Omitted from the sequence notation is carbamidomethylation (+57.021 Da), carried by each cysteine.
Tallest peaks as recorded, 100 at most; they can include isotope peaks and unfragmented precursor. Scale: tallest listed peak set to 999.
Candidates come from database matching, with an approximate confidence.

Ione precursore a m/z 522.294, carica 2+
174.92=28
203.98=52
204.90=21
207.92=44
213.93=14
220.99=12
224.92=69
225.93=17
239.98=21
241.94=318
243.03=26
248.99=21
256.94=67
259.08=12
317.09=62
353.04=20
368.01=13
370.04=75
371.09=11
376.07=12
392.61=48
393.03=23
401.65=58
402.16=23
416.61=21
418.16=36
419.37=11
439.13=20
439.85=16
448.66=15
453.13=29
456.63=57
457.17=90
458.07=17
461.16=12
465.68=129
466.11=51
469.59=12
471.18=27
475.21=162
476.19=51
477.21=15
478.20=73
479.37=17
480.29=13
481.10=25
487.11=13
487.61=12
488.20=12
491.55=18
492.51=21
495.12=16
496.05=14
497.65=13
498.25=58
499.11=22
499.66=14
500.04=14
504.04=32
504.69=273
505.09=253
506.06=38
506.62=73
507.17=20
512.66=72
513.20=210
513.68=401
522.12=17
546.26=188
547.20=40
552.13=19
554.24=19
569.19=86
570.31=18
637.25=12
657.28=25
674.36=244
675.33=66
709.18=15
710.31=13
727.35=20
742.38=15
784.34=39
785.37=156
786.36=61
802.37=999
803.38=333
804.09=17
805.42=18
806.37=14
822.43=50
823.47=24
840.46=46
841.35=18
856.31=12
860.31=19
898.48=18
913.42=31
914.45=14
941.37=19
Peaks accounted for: 203.98 = y2+ | 317.09 = y3+ | 418.16 = y4+ | 475.21 = y5+ | 546.26 = y6+ | 674.36 = y7+ | 802.37 = y8+ | 465.68 = y9++ | 241.94 = b2+ | 370.04 = b3+ | 498.25 = b4+ | 569.19 = b5+ | 840.46 = b8+ | 657.28 = y7-NH3+ | 784.34 = y8-H2O+ | 785.37 = y8-NH3+ | 913.42 = y9-NH3+ | 224.92 = b2-NH3+ | 481.10 = b4-NH3+ | 822.43 = b8-H2O+ | 513.68 = p-H2O++ | 371.09 = b3+ isotope | 476.19 = y5+ isotope | 499.11 = b4+ isotope | 547.20 = y6+ isotope | 570.31 = b5+ isotope | 675.33 = y7+ isotope | 786.36 = y8-NH3+ isotope | 803.38 = y8+ isotope | 841.35 = b8+ isotope | 914.45 = y9-NH3+ isotope
Best candidate: LQQQAGTLGK [99%]
Modifications: none
Bond coverage: 8 of 9
Neutral mass: 1042.573 Da

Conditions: Taxonomy: Rhizobium cf. leguminosarum. Whole-cell lysates in SDS buffer, acetone precipitation, urea/thiourea resuspension, TCEP reduction, chloroacetamide alkylation, overnight trypsin digestion, C18 StageTip cleanup; label-free DDA on LTQ Orbitrap Elite. Recorded for this sample: material: whole cell lysate; treatment: sulfoquinovose. Proteins were proteolysed with trypsin. Mass spectrometer LTQ Orbitrap Elite, fragmentation CID. Expect fragment mass errors of up to 0.5 m/z.